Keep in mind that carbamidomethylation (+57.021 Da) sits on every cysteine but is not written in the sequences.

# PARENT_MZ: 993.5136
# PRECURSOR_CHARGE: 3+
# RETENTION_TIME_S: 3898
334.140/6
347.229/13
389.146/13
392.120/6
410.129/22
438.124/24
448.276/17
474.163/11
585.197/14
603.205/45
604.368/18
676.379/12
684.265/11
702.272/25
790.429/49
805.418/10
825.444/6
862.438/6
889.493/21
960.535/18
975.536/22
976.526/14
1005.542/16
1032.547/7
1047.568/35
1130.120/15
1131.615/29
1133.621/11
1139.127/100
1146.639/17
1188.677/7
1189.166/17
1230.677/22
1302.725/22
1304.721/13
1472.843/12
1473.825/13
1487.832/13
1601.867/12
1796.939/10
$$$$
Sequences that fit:
#1 N[Ammonia-loss]GDFGEVPGITLGHEGVGVVTAVGEGVTSLK | 35%
Observed mass: 2977.519 Da
Peak identities:
mz,ion
347.229,y3
448.276,y4
604.368,y6
790.429,y8
889.493,y9
960.535,y10
1472.843,y16
1601.867,y17
1005.542,y21++
1139.127,y24++
474.163,b5
603.205,b6
702.272,b7
1130.120,y24-H2O++
585.197,b6-H2O
684.265,b7-H2O
334.140,internal FGE

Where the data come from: Protein cleavage by trypsin. Precursors were fragmented using HCD; instrument: Q Exactive HF.